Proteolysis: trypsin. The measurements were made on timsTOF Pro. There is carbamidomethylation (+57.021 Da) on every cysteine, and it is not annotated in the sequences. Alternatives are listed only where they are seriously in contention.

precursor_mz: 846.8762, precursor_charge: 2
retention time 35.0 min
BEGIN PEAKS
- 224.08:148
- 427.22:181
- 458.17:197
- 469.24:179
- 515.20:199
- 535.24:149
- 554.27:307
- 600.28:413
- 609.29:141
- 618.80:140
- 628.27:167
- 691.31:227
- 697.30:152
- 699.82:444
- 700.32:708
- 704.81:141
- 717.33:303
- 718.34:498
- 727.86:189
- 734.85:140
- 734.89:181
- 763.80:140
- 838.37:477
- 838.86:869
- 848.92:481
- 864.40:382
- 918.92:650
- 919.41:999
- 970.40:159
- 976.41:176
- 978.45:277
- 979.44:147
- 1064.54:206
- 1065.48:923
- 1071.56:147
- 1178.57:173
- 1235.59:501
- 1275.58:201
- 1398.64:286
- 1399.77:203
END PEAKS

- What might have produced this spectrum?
  MYYGLSNFYQNHR (very high, 99%)

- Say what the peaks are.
  554.27 = y(4), 717.33 = y(5), 864.40 = y(6), 978.45 = y(7), 1065.48 = y(8), 1178.57 = y(9), 1235.59 = y(10), 1398.64 = y(11), 699.82 = y(11)++, 458.17 = b(3), 515.20 = b(4), 628.27 = b(5), 976.41 = b(8), 700.32 = y(5)-NH3, 609.29 = y(10)-H2O++, 691.31 = y(11)-NH3++, 697.30 = b(6)-H2O, 600.28 = a(5), 838.37 = parent-NH3++